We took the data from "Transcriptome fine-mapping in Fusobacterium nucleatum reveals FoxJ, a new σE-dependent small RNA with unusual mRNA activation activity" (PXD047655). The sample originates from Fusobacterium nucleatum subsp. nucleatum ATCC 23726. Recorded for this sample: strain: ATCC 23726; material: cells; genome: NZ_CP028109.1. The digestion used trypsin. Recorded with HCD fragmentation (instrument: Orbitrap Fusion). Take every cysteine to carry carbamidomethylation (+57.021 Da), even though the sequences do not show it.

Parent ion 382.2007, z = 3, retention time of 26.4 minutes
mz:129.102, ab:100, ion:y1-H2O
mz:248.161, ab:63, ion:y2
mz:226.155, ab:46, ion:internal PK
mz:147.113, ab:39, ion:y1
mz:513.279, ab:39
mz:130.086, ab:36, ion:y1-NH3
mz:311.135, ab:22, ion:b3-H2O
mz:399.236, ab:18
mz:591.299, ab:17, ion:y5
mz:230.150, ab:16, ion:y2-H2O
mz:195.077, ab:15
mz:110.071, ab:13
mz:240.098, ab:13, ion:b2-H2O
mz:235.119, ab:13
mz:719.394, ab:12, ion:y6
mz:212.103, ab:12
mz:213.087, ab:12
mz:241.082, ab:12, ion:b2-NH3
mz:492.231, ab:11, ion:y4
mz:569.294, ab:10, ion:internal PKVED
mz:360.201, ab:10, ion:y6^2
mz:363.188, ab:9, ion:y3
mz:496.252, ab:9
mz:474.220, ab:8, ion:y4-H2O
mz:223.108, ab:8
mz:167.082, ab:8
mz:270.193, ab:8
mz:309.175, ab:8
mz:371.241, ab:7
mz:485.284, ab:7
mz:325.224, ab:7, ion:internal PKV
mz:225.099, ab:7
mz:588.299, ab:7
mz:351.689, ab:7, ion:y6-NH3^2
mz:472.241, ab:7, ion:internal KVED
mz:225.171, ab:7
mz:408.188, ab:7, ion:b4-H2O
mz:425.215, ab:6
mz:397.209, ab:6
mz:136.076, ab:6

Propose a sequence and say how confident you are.
QEAPKVEDTK - 99%

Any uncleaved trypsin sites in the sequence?
1, on the C-terminal side of K5.

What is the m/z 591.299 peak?
That's y5 at m/z 591.299, in other words the last 5 residues (VEDTK), charge 1+.